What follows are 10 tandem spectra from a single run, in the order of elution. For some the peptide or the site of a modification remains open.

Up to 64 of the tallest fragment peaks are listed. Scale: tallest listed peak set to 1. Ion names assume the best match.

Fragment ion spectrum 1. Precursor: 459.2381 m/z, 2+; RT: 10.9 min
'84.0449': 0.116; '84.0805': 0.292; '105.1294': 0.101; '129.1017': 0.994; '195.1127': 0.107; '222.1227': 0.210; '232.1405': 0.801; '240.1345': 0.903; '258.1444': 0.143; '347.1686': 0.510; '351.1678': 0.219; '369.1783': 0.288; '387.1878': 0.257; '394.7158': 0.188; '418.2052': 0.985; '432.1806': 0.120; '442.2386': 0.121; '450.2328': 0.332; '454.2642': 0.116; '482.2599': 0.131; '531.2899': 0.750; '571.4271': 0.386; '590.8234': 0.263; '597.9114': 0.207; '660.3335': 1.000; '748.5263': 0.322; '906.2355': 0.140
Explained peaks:
m/z 232.1405: y2
m/z 347.1686: y3
m/z 418.2052: y4
m/z 531.2899: y5
m/z 660.3335: y6
m/z 394.7158: y7++
m/z 258.1444: b2
m/z 387.1878: b3
m/z 240.1345: b2-H2O
m/z 369.1783: b3-H2O
m/z 482.2599: b4-H2O
m/z 450.2328: precursor-H2O++
m/z 84.0449: Imm-E-H2O
m/z 84.0805: Imm-K-NH3
Candidate sequences:
  EKEIAN[Deamidated]GR	firm
Mass error: +0.3 ppm
Order taken from the database: G7-R8

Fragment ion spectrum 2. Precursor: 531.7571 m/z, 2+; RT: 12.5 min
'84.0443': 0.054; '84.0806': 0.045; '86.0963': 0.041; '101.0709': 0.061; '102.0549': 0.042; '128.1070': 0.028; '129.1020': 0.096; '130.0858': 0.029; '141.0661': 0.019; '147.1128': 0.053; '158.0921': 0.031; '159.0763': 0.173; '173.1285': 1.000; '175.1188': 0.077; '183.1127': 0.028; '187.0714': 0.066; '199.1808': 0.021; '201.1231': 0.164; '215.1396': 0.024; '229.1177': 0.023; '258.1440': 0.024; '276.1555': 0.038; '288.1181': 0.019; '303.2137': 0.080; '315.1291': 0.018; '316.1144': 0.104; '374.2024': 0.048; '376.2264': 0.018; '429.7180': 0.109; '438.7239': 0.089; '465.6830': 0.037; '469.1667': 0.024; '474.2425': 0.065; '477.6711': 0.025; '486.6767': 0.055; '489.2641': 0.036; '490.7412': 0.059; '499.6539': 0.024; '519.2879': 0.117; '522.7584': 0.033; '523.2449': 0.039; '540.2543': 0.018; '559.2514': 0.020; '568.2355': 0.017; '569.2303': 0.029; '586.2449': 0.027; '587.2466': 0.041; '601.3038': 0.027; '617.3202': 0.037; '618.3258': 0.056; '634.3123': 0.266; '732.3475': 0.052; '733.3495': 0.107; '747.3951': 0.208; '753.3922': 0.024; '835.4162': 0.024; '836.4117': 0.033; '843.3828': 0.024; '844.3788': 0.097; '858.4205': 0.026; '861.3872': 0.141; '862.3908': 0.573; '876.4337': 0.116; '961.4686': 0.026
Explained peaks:
m/z 147.1128: y1
m/z 276.1555: y2
m/z 489.2641: y4
m/z 617.3202: y5
m/z 732.3475: y6
m/z 861.3872: y7
m/z 201.1231: b2
m/z 129.1020: y1-H2O
m/z 130.0858: y1-NH3
m/z 258.1440: y2-H2O
m/z 843.3828: y7-H2O
m/z 844.3788: y7-NH3
m/z 183.1127: b2-H2O
m/z 173.1285: a2
m/z 84.0443: Imm-E-H2O
m/z 84.0806: Imm-K-NH3
m/z 101.0709: Imm-Q
m/z 102.0549: Imm-E
m/z 618.3258: y5 13C
m/z 733.3495: y6 13C
m/z 862.3908: y7 13C
Candidate sequences:
  TVEDQNVEK with an M+1 precursor	good
Order taken from the database: T1-V2, N6-V7

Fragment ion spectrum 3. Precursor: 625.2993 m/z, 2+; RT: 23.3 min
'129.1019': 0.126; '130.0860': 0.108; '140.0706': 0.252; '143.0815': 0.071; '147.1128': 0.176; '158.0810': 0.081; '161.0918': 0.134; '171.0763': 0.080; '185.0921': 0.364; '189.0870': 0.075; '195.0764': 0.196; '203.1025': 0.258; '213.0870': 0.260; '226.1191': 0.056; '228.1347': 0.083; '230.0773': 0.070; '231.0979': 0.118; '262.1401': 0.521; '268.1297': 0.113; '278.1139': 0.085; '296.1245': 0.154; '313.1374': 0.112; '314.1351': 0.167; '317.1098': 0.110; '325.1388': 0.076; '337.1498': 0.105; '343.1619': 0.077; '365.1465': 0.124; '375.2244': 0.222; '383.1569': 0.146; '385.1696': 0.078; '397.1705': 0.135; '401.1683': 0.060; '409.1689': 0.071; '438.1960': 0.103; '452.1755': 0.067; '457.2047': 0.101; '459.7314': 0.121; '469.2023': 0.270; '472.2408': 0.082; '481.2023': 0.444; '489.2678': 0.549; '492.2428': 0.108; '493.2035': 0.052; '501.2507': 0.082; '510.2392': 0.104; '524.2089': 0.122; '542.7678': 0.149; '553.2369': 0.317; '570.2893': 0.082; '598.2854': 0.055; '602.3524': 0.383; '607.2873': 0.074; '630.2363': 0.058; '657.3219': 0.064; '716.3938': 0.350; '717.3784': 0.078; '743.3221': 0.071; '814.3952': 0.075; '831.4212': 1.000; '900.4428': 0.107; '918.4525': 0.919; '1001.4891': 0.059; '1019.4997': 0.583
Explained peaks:
m/z 147.1128: y1
m/z 262.1401: y2
m/z 375.2244: y3
m/z 489.2678: y4
m/z 602.3524: y5
m/z 716.3938: y6
m/z 831.4212: y7
m/z 918.4525: y8
m/z 459.7314: y8++
m/z 1019.4997: y9
m/z 231.0979: b2
m/z 129.1019: y1-H2O
m/z 130.0860: y1-NH3
m/z 472.2408: y4-NH3
m/z 814.3952: y7-NH3
m/z 900.4428: y8-H2O
m/z 1001.4891: y9-H2O
m/z 501.2507: y9-H2O++
m/z 213.0870: b2-H2O
m/z 314.1351: b3-H2O
m/z 401.1683: b4-H2O
m/z 630.2363: b6-H2O
m/z 743.3221: b7-H2O
m/z 203.1025: a2
m/z 161.0918: internal-TS-CO
m/z 171.0763: internal-TS-H2O
m/z 189.0870: internal-TS
m/z 228.1347: internal-NI
m/z 230.0773: internal-N[Deamidated]N
m/z 317.1098: internal-SN[Deamidated]N
m/z 343.1619: internal-N[Deamidated]NI
m/z 457.2047: internal-N[Deamidated]NIN
Candidate sequences:
  ETTSN[Deamidated]NINIDK	tentative
  ETTSNN[Deamidated]INIDK	tentative
Localization is not certain.

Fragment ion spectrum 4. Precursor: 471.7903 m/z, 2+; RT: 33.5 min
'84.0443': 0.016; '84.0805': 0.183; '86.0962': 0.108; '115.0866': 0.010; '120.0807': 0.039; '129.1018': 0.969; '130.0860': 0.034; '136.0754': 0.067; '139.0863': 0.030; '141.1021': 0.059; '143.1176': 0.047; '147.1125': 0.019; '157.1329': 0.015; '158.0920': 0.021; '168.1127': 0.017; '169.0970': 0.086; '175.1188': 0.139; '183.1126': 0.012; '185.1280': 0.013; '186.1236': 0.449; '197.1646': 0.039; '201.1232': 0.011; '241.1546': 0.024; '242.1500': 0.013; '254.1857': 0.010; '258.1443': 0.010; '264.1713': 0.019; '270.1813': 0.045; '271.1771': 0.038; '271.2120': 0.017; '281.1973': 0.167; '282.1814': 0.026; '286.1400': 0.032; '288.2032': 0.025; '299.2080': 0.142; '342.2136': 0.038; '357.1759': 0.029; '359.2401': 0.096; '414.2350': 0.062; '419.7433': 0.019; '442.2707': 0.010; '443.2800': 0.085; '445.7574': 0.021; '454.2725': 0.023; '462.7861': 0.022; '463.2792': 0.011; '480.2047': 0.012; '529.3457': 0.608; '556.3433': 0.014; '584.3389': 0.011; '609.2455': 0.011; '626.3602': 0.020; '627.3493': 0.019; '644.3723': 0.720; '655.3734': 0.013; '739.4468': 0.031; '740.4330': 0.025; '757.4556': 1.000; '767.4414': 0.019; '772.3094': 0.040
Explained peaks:
m/z 175.1188: y1
m/z 288.2032: y2
m/z 359.2401: y3
m/z 529.3457: y5
m/z 644.3723: y6
m/z 757.4556: y7
m/z 443.2800: y8++
m/z 186.1236: b2
m/z 299.2080: b3
m/z 414.2350: b4
m/z 584.3389: b6
m/z 655.3734: b7
m/z 158.0920: y1-NH3
m/z 271.1771: y2-NH3
m/z 342.2136: y3-NH3
m/z 627.3493: y6-NH3
m/z 740.4330: y7-NH3
m/z 168.1127: b2-H2O
m/z 169.0970: b2-NH3
m/z 281.1973: b3-H2O
m/z 282.1814: b3-NH3
m/z 271.2120: a3
m/z 556.3433: a6
m/z 462.7861: precursor-H2O++
m/z 463.2792: precursor-NH3++
m/z 157.1329: internal-IA-CO
m/z 185.1280: internal-IA
m/z 242.1500: internal-GIA
m/z 286.1400: internal-LN[Deamidated]G
m/z 357.1759: internal-N[Deamidated]GIA
m/z 84.0805: Imm-K-NH3
m/z 86.0962: Imm-L/I
Candidate sequences:
  GKLN[Deamidated]GIALR	firm
Mass error: +0.2 ppm
Order taken from the database: G5-I6

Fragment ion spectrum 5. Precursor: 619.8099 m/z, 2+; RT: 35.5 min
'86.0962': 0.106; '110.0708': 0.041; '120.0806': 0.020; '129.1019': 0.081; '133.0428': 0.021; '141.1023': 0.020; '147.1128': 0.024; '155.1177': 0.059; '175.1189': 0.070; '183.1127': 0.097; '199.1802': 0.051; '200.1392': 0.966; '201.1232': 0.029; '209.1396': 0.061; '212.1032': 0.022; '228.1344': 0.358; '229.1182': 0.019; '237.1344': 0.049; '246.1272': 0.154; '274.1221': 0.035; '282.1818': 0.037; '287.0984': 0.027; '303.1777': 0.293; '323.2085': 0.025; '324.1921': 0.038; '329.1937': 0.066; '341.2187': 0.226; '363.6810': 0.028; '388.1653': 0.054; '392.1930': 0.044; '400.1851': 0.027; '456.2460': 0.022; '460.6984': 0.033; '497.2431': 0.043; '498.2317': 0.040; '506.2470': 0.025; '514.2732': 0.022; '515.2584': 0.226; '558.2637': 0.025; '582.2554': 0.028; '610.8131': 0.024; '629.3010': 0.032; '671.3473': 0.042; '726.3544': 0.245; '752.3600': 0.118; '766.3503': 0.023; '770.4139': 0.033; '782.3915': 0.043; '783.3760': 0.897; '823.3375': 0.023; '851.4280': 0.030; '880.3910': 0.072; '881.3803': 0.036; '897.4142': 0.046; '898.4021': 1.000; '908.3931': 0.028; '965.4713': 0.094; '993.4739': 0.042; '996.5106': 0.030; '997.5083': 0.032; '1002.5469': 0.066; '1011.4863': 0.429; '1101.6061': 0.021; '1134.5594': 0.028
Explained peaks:
m/z 175.1189: y1
m/z 303.1777: y2
m/z 515.2584: y4
m/z 629.3010: y5
m/z 726.3544: y6
m/z 363.6810: y6++
m/z 783.3760: y7
m/z 392.1930: y7++
m/z 898.4021: y8
m/z 1011.4863: y9
m/z 506.2470: y9++
m/z 228.1344: b2
m/z 341.2187: b3
m/z 456.2460: b4
m/z 498.2317: y4-NH3
m/z 766.3503: y7-NH3
m/z 880.3910: y8-H2O
m/z 881.3803: y8-NH3
m/z 993.4739: y9-H2O
m/z 497.2431: y9-H2O++
m/z 323.2085: b3-H2O
m/z 324.1921: b3-NH3
m/z 200.1392: a2
m/z 201.1232: internal-ID-CO
m/z 212.1032: internal-PN
m/z 229.1182: internal-ID
m/z 86.0962: Imm-L/I
Candidate sequences:
  NLIDGPNPN[Deamidated]QR	good
Mass error: +0.1 ppm
Order taken from the database: N1-L2, P8-N9

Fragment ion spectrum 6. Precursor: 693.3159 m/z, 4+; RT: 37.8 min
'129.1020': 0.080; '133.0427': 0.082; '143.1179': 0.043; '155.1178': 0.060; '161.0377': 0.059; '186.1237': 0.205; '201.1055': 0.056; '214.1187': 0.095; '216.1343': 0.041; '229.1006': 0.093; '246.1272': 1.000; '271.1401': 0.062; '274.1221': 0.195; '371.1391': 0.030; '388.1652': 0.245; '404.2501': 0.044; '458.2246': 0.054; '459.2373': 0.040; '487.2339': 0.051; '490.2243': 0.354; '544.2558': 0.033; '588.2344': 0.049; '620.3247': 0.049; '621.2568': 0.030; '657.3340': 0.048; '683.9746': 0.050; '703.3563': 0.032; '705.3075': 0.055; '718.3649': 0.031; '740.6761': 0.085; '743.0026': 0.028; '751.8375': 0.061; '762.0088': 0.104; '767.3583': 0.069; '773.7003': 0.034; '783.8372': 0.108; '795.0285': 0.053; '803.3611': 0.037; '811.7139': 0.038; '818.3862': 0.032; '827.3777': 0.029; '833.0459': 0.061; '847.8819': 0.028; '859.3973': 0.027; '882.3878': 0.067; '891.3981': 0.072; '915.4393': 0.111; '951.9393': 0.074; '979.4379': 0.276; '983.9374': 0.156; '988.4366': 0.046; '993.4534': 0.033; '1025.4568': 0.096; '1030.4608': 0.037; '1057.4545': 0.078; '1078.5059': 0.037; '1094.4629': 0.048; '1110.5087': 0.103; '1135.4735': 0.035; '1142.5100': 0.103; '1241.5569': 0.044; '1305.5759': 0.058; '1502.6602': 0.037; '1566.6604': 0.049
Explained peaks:
m/z 404.2501: y3
m/z 620.3247: y5
m/z 621.2568: y10++
m/z 1566.6604: y13
m/z 783.8372: y13++
m/z 847.8819: y14++
m/z 891.3981: y15++
m/z 983.9374: y17++
m/z 1057.4545: y18++
m/z 705.3075: y18+++
m/z 743.0026: y19+++
m/z 1142.5100: y20++
m/z 762.0088: y20+++
m/z 795.0285: y21+++
m/z 833.0459: y22+++
m/z 274.1221: b2
m/z 388.1652: b3
m/z 487.2339: b4
m/z 544.2558: b5
m/z 657.3340: b6
m/z 129.1020: y1-H2O
m/z 882.3878: y15-H2O++
m/z 1025.4568: y18-CH4SO++
m/z 1110.5087: y20-CH4SO++
m/z 371.1391: b3-NH3
m/z 133.0427: a1
m/z 246.1272: a2
m/z 459.2373: a4
m/z 186.1237: internal-NV-CO
m/z 214.1187: internal-NV
m/z 216.1343: internal-SK
m/z 271.1401: internal-NVG
Candidate sequences:
  C[Carbamidomethyl]INVGLM[Oxidation]GQSKPVEM[Dioxidation]DPDMSEKEK	fair
  C[Carbamidomethyl]INVGLM[Oxidation]GQSKPVEMDPDM[Dioxidation]SEKEK	speculative
Localization is not certain.

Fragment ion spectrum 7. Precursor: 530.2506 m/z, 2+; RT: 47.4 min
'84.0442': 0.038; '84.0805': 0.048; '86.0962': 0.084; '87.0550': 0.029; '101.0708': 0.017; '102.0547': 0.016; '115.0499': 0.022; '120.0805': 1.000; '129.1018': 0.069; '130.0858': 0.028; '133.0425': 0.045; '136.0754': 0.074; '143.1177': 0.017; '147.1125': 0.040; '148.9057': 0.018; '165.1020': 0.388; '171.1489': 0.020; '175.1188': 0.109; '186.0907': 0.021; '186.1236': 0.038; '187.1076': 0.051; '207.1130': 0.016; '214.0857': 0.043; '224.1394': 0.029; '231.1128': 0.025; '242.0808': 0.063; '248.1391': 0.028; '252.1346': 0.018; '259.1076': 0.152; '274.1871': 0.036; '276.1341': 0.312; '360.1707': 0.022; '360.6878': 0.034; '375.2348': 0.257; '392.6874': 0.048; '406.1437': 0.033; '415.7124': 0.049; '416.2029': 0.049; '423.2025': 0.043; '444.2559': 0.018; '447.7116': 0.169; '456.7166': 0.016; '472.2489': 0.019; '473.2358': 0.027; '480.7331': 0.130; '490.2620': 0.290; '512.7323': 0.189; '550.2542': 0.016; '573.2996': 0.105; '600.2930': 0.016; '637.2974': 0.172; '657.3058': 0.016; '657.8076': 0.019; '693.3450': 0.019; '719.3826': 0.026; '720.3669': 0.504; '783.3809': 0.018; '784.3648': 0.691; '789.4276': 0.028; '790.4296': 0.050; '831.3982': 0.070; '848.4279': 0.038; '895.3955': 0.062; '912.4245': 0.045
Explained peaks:
m/z 175.1188: y1
m/z 274.1871: y2
m/z 375.2348: y3
m/z 490.2620: y4
m/z 637.2974: y5
m/z 784.3648: y6
m/z 392.6874: y6++
m/z 912.4245: y7
m/z 456.7166: y7++
m/z 276.1341: b2
m/z 423.2025: b3
m/z 472.2489: y4-H2O
m/z 473.2358: y4-NH3
m/z 573.2996: y5-CH4SO
m/z 720.3669: y6-CH4SO
m/z 360.6878: y6-CH4SO++
m/z 848.4279: y7-CH4SO
m/z 895.3955: y7-NH3
m/z 447.7116: y7-H2O++
m/z 259.1076: b2-NH3
m/z 248.1391: a2
m/z 84.0442: Imm-Q-NH3
m/z 101.0708: Imm-Q
m/z 120.0805: Imm-F
Candidate sequences:
  FQFM[Oxidation]N[Deamidated]TVR	firm
Mass error: +1.1 ppm
Order taken from the database: none

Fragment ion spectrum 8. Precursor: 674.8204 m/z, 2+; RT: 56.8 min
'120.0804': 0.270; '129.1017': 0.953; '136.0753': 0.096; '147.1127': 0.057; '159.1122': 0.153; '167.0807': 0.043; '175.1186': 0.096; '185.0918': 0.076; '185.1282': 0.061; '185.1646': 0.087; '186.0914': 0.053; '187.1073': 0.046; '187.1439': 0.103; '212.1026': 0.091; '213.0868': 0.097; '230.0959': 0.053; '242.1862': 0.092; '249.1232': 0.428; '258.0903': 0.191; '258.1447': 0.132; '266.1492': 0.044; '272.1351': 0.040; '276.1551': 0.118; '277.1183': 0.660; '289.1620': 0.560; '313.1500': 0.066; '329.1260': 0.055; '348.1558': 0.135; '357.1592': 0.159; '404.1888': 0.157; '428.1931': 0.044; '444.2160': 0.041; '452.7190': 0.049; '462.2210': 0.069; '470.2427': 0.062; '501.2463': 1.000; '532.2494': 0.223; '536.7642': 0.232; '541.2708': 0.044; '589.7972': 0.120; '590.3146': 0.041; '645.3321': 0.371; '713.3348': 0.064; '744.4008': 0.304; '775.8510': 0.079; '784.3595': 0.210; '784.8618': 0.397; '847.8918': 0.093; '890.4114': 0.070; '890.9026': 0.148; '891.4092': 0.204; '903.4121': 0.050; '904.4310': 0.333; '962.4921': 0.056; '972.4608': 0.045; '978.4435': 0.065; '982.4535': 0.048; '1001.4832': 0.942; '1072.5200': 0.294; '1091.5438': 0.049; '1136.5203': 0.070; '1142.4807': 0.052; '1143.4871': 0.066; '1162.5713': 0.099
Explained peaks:
m/z 175.1186: y1
m/z 289.1620: y2
m/z 404.1888: y3
m/z 532.2494: y4
m/z 645.3321: y5
m/z 744.4008: y6
m/z 904.4310: y7
m/z 452.7190: y7++
m/z 1001.4832: y8
m/z 501.2463: y8++
m/z 1072.5200: y9
m/z 536.7642: y9++
m/z 277.1183: b2
m/z 348.1558: b3
m/z 272.1351: y2-NH3
m/z 249.1232: a2
m/z 230.0959: internal-PC[Carbamidomethyl]-CO
m/z 258.0903: internal-PC[Carbamidomethyl]
m/z 329.1260: internal-APC[Carbamidomethyl]
m/z 357.1592: internal-PC[Carbamidomethyl]V
m/z 428.1931: internal-APC[Carbamidomethyl]V
m/z 470.2427: internal-PC[Carbamidomethyl]VL
m/z 120.0804: Imm-F
Candidate sequences:
  FEAPC[Carbamidomethyl]VLQN[Deamidated]NR	firm
Mass error: +1.6 ppm
Order taken from the database: F1-E2

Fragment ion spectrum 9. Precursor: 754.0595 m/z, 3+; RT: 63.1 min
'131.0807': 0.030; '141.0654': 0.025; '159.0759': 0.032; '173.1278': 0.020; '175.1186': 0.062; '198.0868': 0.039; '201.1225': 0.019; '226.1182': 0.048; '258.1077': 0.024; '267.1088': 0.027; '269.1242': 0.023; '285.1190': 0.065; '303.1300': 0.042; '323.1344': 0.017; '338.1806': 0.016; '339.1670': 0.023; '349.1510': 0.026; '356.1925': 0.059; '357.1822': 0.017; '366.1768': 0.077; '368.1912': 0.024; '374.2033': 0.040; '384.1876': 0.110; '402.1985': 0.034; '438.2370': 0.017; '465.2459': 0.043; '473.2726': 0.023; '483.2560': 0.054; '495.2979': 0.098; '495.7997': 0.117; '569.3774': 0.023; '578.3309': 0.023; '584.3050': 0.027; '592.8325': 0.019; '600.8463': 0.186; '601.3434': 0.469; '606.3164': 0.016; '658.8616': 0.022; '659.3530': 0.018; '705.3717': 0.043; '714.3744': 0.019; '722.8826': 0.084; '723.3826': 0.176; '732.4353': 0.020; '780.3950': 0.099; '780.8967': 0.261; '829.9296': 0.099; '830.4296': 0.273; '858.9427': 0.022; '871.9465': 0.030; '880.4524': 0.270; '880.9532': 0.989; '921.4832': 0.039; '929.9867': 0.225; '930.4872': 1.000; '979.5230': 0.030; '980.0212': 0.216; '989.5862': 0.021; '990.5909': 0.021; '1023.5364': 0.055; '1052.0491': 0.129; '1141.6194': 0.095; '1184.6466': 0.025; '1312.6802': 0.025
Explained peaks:
m/z 175.1186: y1
m/z 569.3774: y5
m/z 732.4353: y6
m/z 989.5862: y8
m/z 495.2979: y8++
m/z 601.3434: y10++
m/z 722.8826: y12++
m/z 780.3950: y13++
m/z 829.9296: y14++
m/z 880.4524: y15++
m/z 929.9867: y16++
m/z 979.5230: y17++
m/z 159.0759: b2
m/z 303.1300: b4
m/z 402.1985: b5
m/z 1184.6466: y10-NH3
m/z 714.3744: y12-NH3++
m/z 871.9465: y15-NH3++
m/z 921.4832: y16-NH3++
m/z 141.0654: b2-H2O
m/z 198.0868: b3-H2O
m/z 285.1190: b4-H2O
m/z 384.1876: b5-H2O
m/z 483.2560: b6-H2O
m/z 584.3050: b7-H2O
m/z 131.0807: a2
m/z 374.2033: a5
m/z 495.7997: y8++ 13C
m/z 990.5909: y8 13C
Candidate sequences:
  GTGSVVTVDQDPN[Deamidated]TRYPVVVR	good
Mass error: +3.2 ppm
Order taken from the database: G1-T2, G3-S4, Q10-D11, P12-N13, T14-R15, P17-V20

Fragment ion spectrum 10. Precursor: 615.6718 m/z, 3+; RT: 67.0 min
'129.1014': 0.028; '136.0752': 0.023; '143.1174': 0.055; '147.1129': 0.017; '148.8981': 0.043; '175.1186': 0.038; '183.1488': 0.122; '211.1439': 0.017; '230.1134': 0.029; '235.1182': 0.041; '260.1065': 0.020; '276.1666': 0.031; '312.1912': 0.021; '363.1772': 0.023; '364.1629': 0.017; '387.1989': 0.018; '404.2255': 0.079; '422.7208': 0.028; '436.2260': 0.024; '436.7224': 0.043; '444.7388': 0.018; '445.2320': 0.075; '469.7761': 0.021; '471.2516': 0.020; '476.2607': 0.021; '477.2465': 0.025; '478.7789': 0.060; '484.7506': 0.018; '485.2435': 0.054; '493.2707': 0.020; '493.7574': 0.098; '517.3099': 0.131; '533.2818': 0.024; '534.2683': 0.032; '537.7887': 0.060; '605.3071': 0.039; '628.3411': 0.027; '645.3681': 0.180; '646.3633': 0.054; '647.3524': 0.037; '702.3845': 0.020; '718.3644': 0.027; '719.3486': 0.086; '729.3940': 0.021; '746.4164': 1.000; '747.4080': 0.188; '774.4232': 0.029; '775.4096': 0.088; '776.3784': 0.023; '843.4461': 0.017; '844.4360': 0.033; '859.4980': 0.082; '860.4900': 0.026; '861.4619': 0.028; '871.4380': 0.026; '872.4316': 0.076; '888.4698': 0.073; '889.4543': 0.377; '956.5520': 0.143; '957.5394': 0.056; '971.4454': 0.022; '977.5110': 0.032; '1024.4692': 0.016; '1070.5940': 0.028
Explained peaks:
m/z 175.1186: y1
m/z 276.1666: y2
m/z 404.2255: y3
m/z 517.3099: y4
m/z 645.3681: y5
m/z 746.4164: y6
m/z 859.4980: y7
m/z 956.5520: y8
m/z 478.7789: y8++
m/z 1070.5940: y9
m/z 534.2683: b5
m/z 647.3524: b6
m/z 775.4096: b7
m/z 889.4543: b8
m/z 445.2320: b8++
m/z 493.7574: b9++
m/z 387.1989: y3-NH3
m/z 628.3411: y5-NH3
m/z 729.3940: y6-NH3
m/z 469.7761: y8-H2O++
m/z 871.4380: b8-H2O
m/z 872.4316: b8-NH3
m/z 436.2260: b8-H2O++
m/z 484.7506: b9-H2O++
m/z 485.2435: b9-NH3++
m/z 143.1174: a2
m/z 861.4619: a8
m/z 183.1488: internal-LP-CO
m/z 211.1439: internal-LP
m/z 230.1134: internal-TQ
m/z 235.1182: internal-PH
m/z 312.1912: internal-PIT
m/z 364.1629: internal-PHQ[Deamidated]
m/z 477.2465: internal-LPHQ[Deamidated]
m/z 605.3071: internal-PHQ[Deamidated]IQ
m/z 719.3486: internal-PHQ[Deamidated]IQN
Candidate sequences:
  GLPHQ[Deamidated]IQNPITQIQTR	tentative
  GLPHQIQ[Deamidated]NPITQIQTR	speculative
Localization is not certain.

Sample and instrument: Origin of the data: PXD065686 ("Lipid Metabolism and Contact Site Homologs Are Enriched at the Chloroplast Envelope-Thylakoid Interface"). The sample comes from Lathyrus oleraceus. The sample: material: chloroplast membrane fraction; extract: sucrose gradient membrane fraction, in-gel tryptic digest. Peptides were produced with trypsin as the protease. The instrument in this experiment was Orbitrap Eclipse.